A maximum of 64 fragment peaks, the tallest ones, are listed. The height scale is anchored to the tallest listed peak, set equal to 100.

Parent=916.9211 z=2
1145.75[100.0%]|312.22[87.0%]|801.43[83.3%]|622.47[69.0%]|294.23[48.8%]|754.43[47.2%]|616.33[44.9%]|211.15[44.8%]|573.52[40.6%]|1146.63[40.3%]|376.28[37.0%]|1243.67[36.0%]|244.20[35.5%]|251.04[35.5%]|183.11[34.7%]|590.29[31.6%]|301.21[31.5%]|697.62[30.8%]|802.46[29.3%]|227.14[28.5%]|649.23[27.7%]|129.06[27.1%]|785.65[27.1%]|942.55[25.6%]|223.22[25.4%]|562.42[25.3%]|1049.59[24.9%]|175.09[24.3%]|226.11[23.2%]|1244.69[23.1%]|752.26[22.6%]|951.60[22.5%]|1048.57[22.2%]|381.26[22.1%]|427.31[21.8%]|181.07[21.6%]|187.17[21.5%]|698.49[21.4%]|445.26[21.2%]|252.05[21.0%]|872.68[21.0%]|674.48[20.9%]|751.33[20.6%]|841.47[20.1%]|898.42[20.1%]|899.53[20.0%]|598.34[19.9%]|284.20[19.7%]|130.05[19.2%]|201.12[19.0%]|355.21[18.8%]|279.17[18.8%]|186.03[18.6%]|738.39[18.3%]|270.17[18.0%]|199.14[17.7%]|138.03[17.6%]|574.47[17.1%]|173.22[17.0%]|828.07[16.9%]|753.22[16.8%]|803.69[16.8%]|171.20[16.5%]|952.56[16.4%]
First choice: DYPLTPPPSPT[Phospho]VDEPK
P(correct): 0.85
Other contenders: DYPLTPPPS[Phospho]PTVDEPK, 0.05
The fragments leave the site open.
Modified residues: phosphorylation on T11 | Elemental formula: C80H122N17O30P | Calculated mass: 1831.8281 Da | Intensity explained: 30% | Backbone bonds with an ion: 6 of 15 | From protein: Intermembrane lipid transfer protein VPS13D (VPS13D, Q5THJ4) | Protein's organism: Homo sapiens | Measured neutral mass: 1831.828 Da | Residues the ladder does not order: D1-Y2, L4-T5, P8-E14, P15-K16
Annotation, taking the likeliest candidate: 1145.75 is y11-H3PO4, 622.47 is y11^2, 573.52 is y11-H3PO4^2, 1146.63 is y10, 376.28 is b3, 1243.67 is y11, 244.20 is y2, 251.04 is a2, 590.29 is b5, 562.42 is a5, 1049.59 is y9, 1244.69 is y11 M+1, 951.60 is y9-H3PO4, 1048.57 is y10-H3PO4, 279.17 is b2

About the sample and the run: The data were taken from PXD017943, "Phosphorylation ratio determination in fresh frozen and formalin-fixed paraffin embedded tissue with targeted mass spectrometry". Origin (species): Homo sapiens. Experimental condition: material: fresh frozen brain tissue; clinical group: normal brain. MS used: Orbitrap Fusion Lumos. The fragment scans are low resolution (about ±0.5 m/z).